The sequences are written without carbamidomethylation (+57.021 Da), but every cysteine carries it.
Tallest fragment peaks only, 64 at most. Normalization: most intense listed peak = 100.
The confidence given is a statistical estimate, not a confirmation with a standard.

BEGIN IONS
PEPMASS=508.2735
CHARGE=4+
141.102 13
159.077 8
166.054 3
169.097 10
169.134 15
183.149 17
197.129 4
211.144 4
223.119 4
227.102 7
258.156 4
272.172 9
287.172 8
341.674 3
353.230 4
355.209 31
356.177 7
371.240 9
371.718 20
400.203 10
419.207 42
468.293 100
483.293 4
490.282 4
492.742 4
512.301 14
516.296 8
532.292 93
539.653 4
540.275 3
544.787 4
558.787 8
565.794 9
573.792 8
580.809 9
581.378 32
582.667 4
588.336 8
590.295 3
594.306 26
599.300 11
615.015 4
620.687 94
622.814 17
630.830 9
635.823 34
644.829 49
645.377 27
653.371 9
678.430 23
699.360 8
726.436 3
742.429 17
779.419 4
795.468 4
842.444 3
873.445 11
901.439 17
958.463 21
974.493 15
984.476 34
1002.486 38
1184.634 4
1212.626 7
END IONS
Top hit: SAKPVSQMRMATPLLM[Oxidation]RP
Probability: 99%
Also possible: none close
PTMs: oxidation on M16 | Formula: C86H152N26O24S3 | Bond coverage: 10 of 17 | Order not fixed by the main ion series: S1-A2, P4-V5, S6-M10, R17-P18
What each peak is: 159.077 b2 | 272.172 y2 | 287.172 b3 | 355.209 y3-CH4SO | 371.718 y6^2 | 419.207 y3 | 468.293 y4-CH4SO | 483.293 b5 | 532.292 y4 | 558.787 b10^2 | 581.378 y5-CH4SO | 594.306 b11^2 | 635.823 b12-H2O^2 | 644.829 b12^2 | 645.377 y5 | 678.430 y6-CH4SO | 699.360 int. PVSQMR | 742.429 y6 | 1184.634 y10-NH3

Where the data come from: MHC-II (I-Ab) complexes were immunoprecipitated with Y-3P antibody, acid-eluted and cleaned by SCX and C18 solid-phase extraction. Bacterial pellets were lysed in SDC and digested with Lys-C/trypsin. Nano-LC C18 reversed phase with positive-mode HCD DDA on a Q Exactive. Was there a digestion step? No, the peptides were measured without protease treatment. Spectra were acquired on Q Exactive.